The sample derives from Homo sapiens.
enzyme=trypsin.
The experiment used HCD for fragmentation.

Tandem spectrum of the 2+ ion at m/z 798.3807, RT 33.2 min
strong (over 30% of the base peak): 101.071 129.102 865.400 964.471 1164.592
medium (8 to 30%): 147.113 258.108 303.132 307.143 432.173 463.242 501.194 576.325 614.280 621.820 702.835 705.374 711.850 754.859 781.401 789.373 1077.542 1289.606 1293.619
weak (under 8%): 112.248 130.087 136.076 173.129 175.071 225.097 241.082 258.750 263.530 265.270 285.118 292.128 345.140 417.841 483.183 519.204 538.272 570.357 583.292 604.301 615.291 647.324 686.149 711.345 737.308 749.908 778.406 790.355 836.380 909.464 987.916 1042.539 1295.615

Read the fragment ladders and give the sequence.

The precursor sits at m/z 798.3807 with charge 2+, so the neutral mass is 1594.747 Da.

Take water plus a proton (19.018) as the start and read the y series from the C-terminus:
y1 147.113: +128.095 = K
y2 307.143: +160.030 = C(+57.02)
y3 463.242: +156.099 = R
y4 576.325: +113.083 = L/I
y5 705.374: +129.049 = E
y6 865.400: +160.026 = C(+57.02)
y7 964.471: +99.071 = V
y8 1077.542: +113.071 = L/I
y9 1164.592: +87.050 = S
y10 1293.619: +129.027 = E
What is left from the last y ion to MH+: 302.14 = a gap, left open

b ladder, read from the N-terminal end, beginning with a proton (1.007):
b2 175.071: +174.064 = possibly S + S
b3 303.132: +128.061 = Q
b4 432.173: +129.041 = E
b5 519.204: +87.031 = S
b 1289.606: +770.402 = a gap, left open
The gap from the last b ion to the whole peptide (MH+, less water) is 288.14, which corresponds to possibly C(+57.02) + K

These singly charged ions give only part of the sequence: (174.064 Da)QESLVC(+57.02)ELRC(+57.02)K. L = Leu or Ile.

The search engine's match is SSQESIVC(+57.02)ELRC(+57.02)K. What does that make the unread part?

SS weighs 174.064, for the gap of 174.064.
Its calculated mass is 1594.744 Da, and the precursor gives 1594.747.

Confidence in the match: 0.99
What each peak is:
147.113  y1
307.143  y2
463.242  y3
576.325  y4
705.374  y5
865.400  y6
964.471  y7
1077.542  y8
1164.592  y9
1293.619  y10
647.324  y10++
711.345  y11++
754.859  y12++
175.071  b2
303.132  b3
432.173  b4
519.204  b5
1289.606  b11
129.102  y1-H2O
130.087  y1-NH3
702.835  y11-NH3++
285.118  b3-H2O
501.194  b5-H2O
614.280  b6-H2O
789.373  p-H2O++
258.108  internal QE
345.140  internal SQE
101.071  Imm-Q
711.850  y11++ isotope